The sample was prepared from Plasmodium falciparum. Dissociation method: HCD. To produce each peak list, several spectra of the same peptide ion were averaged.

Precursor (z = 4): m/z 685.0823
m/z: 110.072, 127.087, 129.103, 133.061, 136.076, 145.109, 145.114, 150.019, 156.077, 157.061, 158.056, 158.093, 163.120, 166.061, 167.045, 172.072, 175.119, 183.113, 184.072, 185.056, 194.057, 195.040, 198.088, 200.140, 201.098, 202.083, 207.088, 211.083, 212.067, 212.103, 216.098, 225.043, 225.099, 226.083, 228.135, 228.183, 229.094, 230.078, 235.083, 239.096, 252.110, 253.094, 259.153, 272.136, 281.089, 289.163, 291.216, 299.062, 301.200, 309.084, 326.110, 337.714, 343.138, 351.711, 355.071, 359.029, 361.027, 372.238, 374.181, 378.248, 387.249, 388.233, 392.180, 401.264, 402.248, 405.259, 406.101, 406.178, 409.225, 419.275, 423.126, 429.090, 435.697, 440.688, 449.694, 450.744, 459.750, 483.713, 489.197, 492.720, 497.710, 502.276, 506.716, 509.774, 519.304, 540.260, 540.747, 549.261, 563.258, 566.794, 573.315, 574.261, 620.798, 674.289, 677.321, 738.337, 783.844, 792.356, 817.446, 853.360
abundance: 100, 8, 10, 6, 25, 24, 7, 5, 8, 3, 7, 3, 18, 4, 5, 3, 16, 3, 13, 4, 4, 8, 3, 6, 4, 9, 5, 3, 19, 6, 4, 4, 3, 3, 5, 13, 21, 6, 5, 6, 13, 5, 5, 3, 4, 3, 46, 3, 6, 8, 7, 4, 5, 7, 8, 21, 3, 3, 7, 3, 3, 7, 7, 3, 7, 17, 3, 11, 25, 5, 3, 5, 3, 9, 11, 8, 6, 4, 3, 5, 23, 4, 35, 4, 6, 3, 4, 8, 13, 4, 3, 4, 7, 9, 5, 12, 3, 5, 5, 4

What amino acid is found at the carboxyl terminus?
Arginine, symbol R.

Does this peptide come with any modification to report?
Yes, the peptide is modified: an iTRAQ 4-plex tag on the N-terminus, an iTRAQ 4-plex tag on K1 and an iTRAQ 4-plex tag on K12.

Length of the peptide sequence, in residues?
The peptide is 20 residues long.

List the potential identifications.
(+144.10)-K(+144.10)GNNDTVHNNDK(+144.10)DDGFNMNR, very strong

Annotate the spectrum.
{"Imm-H": 110.07, "b5++": 409.23, "tag ion": 145.11, "y1+": 175.12, "y6+": 738.34, "b6-H2O++": 450.74, "y9++": 620.80, "b4++": 351.71, "b6++": 459.75, "y12++": 792.36, "b5+": 817.45, "y13+++": 574.26, "NDK(+144.10) internal": 502.28, "y7+": 853.36, "y12-NH3++": 783.84, "y2-NH3+": 272.14, "y2+": 289.16, "y1-NH3+": 158.09}